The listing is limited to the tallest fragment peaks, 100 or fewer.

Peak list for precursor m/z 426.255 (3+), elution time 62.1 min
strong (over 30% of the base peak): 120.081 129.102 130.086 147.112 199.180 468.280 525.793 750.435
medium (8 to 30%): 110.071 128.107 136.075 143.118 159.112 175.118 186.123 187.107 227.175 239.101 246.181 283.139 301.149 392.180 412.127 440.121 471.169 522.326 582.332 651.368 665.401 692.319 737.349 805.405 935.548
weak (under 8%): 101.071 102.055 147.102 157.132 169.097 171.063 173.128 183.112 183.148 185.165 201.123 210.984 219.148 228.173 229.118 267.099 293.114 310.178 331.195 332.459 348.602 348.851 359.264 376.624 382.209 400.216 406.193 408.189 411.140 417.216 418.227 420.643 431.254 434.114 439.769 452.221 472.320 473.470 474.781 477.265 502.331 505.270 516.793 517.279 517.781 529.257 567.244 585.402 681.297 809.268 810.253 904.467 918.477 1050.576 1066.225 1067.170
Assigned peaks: {"y1 +K": 147.112, "y2 +V": 246.181, "y3 +L": 359.264, "y4 +Y": 522.326, "y5 +E": 651.368, "y6 +V": 750.435, "y7 2+ +K": 439.769, "y8 +G": 935.548, "y8 2+": 468.280, "y9 +D": 1050.576, "y9 2+": 525.793, "y10 2+ +I": 582.332, "b2 +LI": 227.175, "y1-H2O": 129.102, "y1-NH3": 130.086, "y7-NH3 2+": 431.254, "y9-H2O 2+": 516.793, "y9-NH3 2+": 517.279, "a2": 199.180, "GK internal": 186.123, "ID-CO internal": 201.123, "ID internal": 229.118, "EY internal": 293.114, "DGK internal": 301.149, "VEY internal": 392.180, "DGKV internal": 400.216, "EYL internal": 406.193, "imm(E)": 102.055, "imm(Y)": 136.075, "y9-NH3 2+ M+1": 517.781}
Best match: LIDGKVEYLVK 0.99
Mods: none
Molecular formula: C60H101N13O17
Matched intensity: 57%
Backbone bonds with an ion: 10 of 10
Organism: Marchantia polymorpha
Neutral mass: 1275.743 Da

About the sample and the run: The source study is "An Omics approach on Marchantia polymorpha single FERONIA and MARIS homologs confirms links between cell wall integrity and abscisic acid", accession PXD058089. Organism(s): Marchantia polymorpha. Experimental condition: run type: fraction series; material: thallus with rhizoids; pooled conditions: Tak-1, Tak-2, Mpfer-1, Mpmri-1; extract: strong cation exchange fractionation; fraction: SCX fraction 8. Digestion protease: trypsin. Mass spectrometer Q Exactive Plus, fragmentation HCD.